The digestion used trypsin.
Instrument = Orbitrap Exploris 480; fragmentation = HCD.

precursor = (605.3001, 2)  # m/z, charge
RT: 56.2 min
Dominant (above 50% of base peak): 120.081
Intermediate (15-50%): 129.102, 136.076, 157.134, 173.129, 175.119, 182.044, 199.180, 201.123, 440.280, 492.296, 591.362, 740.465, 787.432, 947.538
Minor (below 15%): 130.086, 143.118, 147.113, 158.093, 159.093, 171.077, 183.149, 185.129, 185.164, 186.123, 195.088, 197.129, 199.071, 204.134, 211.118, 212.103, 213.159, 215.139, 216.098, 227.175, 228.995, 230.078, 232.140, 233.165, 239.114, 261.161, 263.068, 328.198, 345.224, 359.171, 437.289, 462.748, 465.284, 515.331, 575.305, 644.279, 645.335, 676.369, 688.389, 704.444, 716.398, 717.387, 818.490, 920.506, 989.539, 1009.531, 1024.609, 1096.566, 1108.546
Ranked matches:
1. DM(ox)ENLVFLGR (99%)
Mass error: -0.3 ppm | Share of listed intensity explained: 33% | Backbone bonds with an ion: 8 of 9 | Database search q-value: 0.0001 | Residues whose order the peaks leave open: D1-M2
Explained peaks: {"120.081": "immonium F", "158.093": "y1-NH3", "175.119": "y1", "199.071": "b2-CH4SO", "232.140": "y2", "263.068": "b2", "328.198": "y3-NH3", "345.224": "y3", "492.296": "y4", "591.362": "y5", "704.444": "y6", "818.490": "y7", "947.538": "y8"}